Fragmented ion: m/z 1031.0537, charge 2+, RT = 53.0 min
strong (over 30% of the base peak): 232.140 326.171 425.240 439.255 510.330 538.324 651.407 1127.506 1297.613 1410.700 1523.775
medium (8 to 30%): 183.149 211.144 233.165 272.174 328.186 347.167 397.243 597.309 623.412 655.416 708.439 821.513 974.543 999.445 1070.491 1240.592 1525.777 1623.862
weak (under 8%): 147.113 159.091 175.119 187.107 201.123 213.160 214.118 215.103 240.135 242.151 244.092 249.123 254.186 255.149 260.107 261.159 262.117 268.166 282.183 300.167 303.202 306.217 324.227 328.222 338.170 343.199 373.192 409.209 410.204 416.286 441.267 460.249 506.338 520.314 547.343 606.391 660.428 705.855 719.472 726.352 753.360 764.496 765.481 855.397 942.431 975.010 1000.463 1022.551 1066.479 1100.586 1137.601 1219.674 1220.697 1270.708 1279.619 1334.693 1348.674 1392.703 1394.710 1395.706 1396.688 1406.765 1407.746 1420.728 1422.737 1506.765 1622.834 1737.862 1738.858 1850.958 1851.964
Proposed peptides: {"LPLDVLIGLGAGSEEHIDGR": "50%", "LPLDVLLGLGAGSEEHIDGR": "50%"}
Precursor neutral mass: 2060.093 Da
Interpreted peaks under the best match:
y1 175.119
y2 232.140
y3 347.167
y4 460.249
y5 597.309
y6 726.352
y7 855.397
y8 942.431
y9 999.445
y10 1070.491
y11 1127.506
y12 1240.592
y13 1297.613
y14 1410.700
y14(2+) 705.855
y15 1523.775
y16 1622.834
y17 1737.862
y18 1850.958
b2 211.144
b3 324.227
b4 439.255
b5 538.324
b6 651.407
b7 764.496
b8 821.513
y13-H2O 1279.619
y14-H2O 1392.703
y15-NH3 1506.765
b3-H2O 306.217
b5-H2O 520.314
a2 183.149
a5 510.330
a6 623.412
precursor-NH3(2+) 1022.551
int. DV-CO 187.107
int. VL 213.160
int. DV 215.103
int. LGA 242.151
int. PLD 326.171
int. LDV 328.186
int. PLDV 425.240
int. LDVL 441.267
y17 isotope 1738.858
y18 isotope 1851.964

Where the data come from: Peptides were generated by digestion with trypsin. Instrument | Q Exactive.